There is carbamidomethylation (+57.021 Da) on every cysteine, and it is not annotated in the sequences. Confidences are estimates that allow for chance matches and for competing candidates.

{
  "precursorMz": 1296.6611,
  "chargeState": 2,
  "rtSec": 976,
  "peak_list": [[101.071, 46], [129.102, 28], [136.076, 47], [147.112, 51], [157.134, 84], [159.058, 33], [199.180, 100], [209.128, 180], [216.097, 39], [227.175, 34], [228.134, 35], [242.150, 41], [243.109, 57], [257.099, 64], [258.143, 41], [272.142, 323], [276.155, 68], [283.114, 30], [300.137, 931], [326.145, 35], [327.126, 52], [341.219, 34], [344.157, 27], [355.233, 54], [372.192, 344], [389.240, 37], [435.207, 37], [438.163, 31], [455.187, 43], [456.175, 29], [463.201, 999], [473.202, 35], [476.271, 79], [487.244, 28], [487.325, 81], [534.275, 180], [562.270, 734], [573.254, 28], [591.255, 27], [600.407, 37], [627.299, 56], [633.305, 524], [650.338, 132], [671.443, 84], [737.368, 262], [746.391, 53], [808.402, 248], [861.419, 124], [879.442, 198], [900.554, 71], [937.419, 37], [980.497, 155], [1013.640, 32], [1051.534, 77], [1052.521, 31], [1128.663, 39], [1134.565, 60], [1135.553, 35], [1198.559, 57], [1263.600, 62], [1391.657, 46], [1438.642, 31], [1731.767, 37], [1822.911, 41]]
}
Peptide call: IIQNTEAGTEDYEDLTQALNLIK, 90%
Calculated mass: 2591.2966 Da; Precursor neutral mass: 2591.308 Da
Assignments:
m/z 101.071: Q immonium
m/z 129.102: y1-H2O+
m/z 136.076: Y immonium
m/z 147.112: y1+
m/z 199.180: a2+
m/z 227.175: b2+
m/z 355.233: b3+
m/z 487.325: y4+
m/z 600.407: y5+
m/z 671.443: y6+
m/z 900.554: y8+
m/z 1013.640: y9+
m/z 1128.663: y10+
m/z 1822.911: y16+

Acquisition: Proteolysis was carried out with trypsin. The experiment used Orbitrap Fusion Lumos as its mass spectrometer.